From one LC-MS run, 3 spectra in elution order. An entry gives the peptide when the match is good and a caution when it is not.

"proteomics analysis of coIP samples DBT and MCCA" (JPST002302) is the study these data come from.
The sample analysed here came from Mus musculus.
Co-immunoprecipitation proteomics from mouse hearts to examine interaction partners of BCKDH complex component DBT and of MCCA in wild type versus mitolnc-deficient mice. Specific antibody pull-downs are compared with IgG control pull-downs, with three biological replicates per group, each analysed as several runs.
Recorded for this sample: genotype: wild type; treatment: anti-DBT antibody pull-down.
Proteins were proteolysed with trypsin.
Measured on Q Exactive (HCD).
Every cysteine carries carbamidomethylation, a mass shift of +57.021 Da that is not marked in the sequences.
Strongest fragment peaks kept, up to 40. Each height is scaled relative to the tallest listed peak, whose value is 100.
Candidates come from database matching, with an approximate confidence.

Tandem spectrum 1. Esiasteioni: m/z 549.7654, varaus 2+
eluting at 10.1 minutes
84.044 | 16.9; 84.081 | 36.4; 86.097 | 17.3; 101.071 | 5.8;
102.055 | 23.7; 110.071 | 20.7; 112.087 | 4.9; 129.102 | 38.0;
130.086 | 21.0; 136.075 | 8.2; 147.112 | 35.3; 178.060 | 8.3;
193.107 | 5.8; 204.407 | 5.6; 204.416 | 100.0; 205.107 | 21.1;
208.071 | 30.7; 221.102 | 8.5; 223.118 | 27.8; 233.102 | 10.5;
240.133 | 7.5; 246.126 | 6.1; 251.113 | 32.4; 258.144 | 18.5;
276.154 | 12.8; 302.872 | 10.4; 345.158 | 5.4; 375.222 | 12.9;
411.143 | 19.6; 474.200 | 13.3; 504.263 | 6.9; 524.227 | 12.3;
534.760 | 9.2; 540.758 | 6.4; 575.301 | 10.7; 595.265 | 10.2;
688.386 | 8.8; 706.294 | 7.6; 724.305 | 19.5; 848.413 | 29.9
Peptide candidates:
1) [+26.0157]-SHCIAEVEK [0.90]
Modified residues: an acetaldehyde adduct on the N-terminus
Bonds covered: 7 of 8
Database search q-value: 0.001
Precursor neutral mass: 1097.516 Da
Interpreted peaks: 147.112 [y1], 276.154 [y2], 375.222 [y3], 504.263 [y4], 575.301 [y5], 688.386 [y6], 848.413 [y7], 251.113 [b2], 411.143 [b3], 524.227 [b4], 595.265 [b5], 724.305 [b6], 129.102 [y1-H2O], 130.086 [y1-NH3], 258.144 [y2-H2O], 233.102 [b2-H2O], 706.294 [b6-H2O], 223.118 [a2], 540.758 [precursor-H2O²⁺], 345.158 [int. CIA], 474.200 [int. CIAE], 84.044 [E-H2O immonium], 84.081 [K-NH3 immonium], 86.097 [L/I immonium], 102.055 [E immonium], 110.071 [H immonium]

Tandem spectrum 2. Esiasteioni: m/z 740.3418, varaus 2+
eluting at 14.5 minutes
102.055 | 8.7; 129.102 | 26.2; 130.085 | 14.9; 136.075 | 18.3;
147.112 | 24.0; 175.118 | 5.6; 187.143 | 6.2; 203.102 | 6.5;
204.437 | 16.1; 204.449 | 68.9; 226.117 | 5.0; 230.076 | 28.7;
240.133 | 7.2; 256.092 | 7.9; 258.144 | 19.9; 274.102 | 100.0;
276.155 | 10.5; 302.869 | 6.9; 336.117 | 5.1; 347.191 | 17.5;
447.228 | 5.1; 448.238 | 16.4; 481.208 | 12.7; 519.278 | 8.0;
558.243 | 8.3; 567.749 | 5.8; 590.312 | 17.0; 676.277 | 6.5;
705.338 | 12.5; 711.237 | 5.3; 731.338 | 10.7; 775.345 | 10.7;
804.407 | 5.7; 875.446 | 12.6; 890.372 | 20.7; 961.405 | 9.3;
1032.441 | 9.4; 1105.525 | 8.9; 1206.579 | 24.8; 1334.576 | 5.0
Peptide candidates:
1) GESTTEAVDAATAEK [0.75]
Precursor neutral mass: 1478.669 Da
Interpreted peaks: 147.112 [y1], 276.155 [y2], 347.191 [y3], 448.238 [y4], 519.278 [y5], 590.312 [y6], 705.338 [y7], 804.407 [y8], 875.446 [y9], 1105.525 [y11], 1206.579 [y12], 274.102 [b3], 676.277 [b7], 775.345 [b8], 890.372 [b9], 961.405 [b10], 1032.441 [b11], 129.102 [y1-H2O], 130.085 [y1-NH3], 258.144 [y2-H2O], 256.092 [b3-H2O], 731.338 [precursor-H2O²⁺], 203.102 [int. TT], 102.055 [E immonium]

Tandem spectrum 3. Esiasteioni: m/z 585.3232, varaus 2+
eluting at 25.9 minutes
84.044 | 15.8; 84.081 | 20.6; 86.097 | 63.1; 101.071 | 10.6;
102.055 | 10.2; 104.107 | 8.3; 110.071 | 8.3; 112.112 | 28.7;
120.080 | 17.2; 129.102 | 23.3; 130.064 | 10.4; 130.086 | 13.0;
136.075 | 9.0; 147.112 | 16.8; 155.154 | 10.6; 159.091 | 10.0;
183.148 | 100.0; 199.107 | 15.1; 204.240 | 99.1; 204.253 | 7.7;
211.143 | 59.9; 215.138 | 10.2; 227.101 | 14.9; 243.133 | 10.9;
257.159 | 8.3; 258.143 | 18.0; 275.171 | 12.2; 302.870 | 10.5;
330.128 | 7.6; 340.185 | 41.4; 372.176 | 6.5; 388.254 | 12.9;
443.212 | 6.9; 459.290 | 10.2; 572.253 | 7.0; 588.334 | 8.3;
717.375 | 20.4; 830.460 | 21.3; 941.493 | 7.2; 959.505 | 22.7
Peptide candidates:
1) [+26.0157]-LAELEEALQK [0.85]
Modified residues: an acetaldehyde adduct on the N-terminus
Bonds covered: 8 of 9
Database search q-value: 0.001
Precursor neutral mass: 1168.632 Da
Interpreted peaks: 147.112 [y1], 275.171 [y2], 388.254 [y3], 459.290 [y4], 588.334 [y5], 717.375 [y6], 830.460 [y7], 959.505 [y8], 211.143 [b2], 340.185 [b3], 129.102 [y1-H2O], 130.086 [y1-NH3], 257.159 [y2-H2O], 258.143 [y2-NH3], 941.493 [y8-H2O], 112.112 [a1], 183.148 [a2], 215.138 [int. EL-CO], 243.133 [int. EL], 330.128 [int. EEA], 372.176 [int. ELE], 443.212 [int. AELE], 84.044 [E-H2O immonium], 84.081 [K-NH3 immonium], 86.097 [L/I immonium], 101.071 [Q immonium], 102.055 [E immonium]